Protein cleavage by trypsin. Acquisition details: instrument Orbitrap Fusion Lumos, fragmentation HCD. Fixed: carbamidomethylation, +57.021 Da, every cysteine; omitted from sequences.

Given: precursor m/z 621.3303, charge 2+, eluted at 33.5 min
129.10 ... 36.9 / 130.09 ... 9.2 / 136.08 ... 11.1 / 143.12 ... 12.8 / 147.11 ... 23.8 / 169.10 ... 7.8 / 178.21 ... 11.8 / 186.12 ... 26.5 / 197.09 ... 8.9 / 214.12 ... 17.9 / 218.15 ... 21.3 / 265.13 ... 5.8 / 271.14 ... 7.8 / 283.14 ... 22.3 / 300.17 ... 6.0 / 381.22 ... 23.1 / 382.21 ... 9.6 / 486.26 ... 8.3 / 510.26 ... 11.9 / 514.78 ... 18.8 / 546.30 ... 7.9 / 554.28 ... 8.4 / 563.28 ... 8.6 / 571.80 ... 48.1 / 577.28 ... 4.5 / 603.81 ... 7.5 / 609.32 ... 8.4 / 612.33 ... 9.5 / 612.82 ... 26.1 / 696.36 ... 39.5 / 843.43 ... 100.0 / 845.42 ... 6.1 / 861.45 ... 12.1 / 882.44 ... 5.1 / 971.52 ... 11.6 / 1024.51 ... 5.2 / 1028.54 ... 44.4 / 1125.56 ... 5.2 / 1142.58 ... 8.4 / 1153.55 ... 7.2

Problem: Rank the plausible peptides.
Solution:
1. VNGKFSVEYAK	high

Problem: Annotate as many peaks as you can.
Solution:
147.11  y1
218.15  y2
381.22  y3
510.26  y4
609.32  y5
696.36  y6
843.43  y7
971.52  y8
486.26  y8++
1028.54  y9
514.78  y9++
1142.58  y10
571.80  y10++
214.12  b2
271.14  b3
546.30  b5
861.45  b8
1024.51  b9
129.10  y1-H2O
130.09  y1-NH3
1125.56  y10-NH3
563.28  y10-NH3++
197.09  b2-NH3
382.21  b4-NH3
186.12  a2
612.33  parent-H2O++
612.82  parent-NH3++
300.17  int NGK
136.08  immonium Y

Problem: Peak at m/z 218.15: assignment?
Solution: m/z 218.15 corresponds to y2, i.e. the last 2 residues (AK), charge 1+.

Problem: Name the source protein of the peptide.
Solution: Alpha-2-HS-glycoprotein (EGK_11811, G7MJ30), residues 121 to 131; the same sequence is also encoded elsewhere (other genes: 1).

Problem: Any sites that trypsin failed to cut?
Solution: 1, namely after K4.

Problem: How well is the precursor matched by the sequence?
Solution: Error +0.7 ppm vs. calculated m/z 621.3299.